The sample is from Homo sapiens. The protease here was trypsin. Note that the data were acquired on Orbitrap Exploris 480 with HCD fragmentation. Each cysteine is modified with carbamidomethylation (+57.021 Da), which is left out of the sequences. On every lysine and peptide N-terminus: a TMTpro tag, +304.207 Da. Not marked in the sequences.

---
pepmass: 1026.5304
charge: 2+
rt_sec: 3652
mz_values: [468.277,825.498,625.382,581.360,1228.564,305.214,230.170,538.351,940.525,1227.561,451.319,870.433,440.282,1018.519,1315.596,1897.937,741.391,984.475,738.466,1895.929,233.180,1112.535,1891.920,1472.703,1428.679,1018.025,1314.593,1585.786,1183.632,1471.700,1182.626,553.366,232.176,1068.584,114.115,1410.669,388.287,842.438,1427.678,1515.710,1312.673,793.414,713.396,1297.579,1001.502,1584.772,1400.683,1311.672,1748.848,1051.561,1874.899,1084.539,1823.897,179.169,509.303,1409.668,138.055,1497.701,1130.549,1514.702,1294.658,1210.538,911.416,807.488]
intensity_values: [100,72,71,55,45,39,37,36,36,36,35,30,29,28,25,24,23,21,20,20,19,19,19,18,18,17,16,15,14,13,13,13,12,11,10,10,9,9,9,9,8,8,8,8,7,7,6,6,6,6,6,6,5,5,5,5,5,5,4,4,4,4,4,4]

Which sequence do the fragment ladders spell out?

In neutral form, the 2+ precursor at m/z 1026.5304 has a mass of 2051.046 Da.

y-ion series, C-terminus onward, starting at 19.018 (water plus a proton):
y1 451.319: +432.301 = K(+304.21)
y2 538.351: +87.032 = S
y3 625.382: +87.031 = S
y4 738.466: +113.084 = L/I
y5 825.498: +87.032 = S
y6 940.525: +115.027 = D
y7 1068.584: +128.059 = Q
y8 1182.626: +114.042 = N
y9 1311.672: +129.046 = E
y10 1471.700: +160.028 = C(+57.02)
y11 1584.772: +113.072 = L/I
From the last y ion to the whole peptide (MH+): 467.28 = Y with the terminal +304.21

The b-ion series, read from the N-terminus, with a start of 1.007 (one proton):
b1 468.277: +467.270 = Y with the terminal +304.21
b2 581.360: +113.083 = L/I
b3 741.391: +160.031 = C(+57.02)
b4 870.433: +129.042 = E
b5 984.475: +114.042 = N
b6 1112.535: +128.060 = Q
b7 1227.561: +115.026 = D
b8 1314.593: +87.032 = S
b9 1427.678: +113.085 = L/I
b10 1514.702: +87.024 = S
Spacing between the final b ion and MH+ minus water: 519.34 = a mass that would fit K(+304.21) + S

It matches YICENQDSISSK, which is 2051.049 Da by calculation. The steps do not tell L from I, so the letters chosen there are not shown by the ladders.

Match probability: 99%
Fragment annotation: y1 451.319; y2 538.351; y3 625.382; y4 738.466; y5 825.498; y6 940.525; y7 1068.584; y8 1182.626; y9 1311.672; y10 1471.700; y11 1584.772; b1 468.277; b2 581.360; b3 741.391; b4 870.433; b5 984.475; b6 1112.535; b7 1227.561; b8 1314.593; b9 1427.678; b10 1514.702; y5-18 807.488; y7-17 1051.561; b7-17 1210.538; b9-18 1409.668; a1 440.282; a2 553.366; a3 713.396; a4 842.438; a6 1084.539; p-17^2 1018.025; whole tag 305.214; p-17^2 M+1 1018.519; y8 M+1 1183.632; b7 M+1 1228.564; y9 M+1 1312.673; b8 M+1 1315.596; y10 M+1 1472.703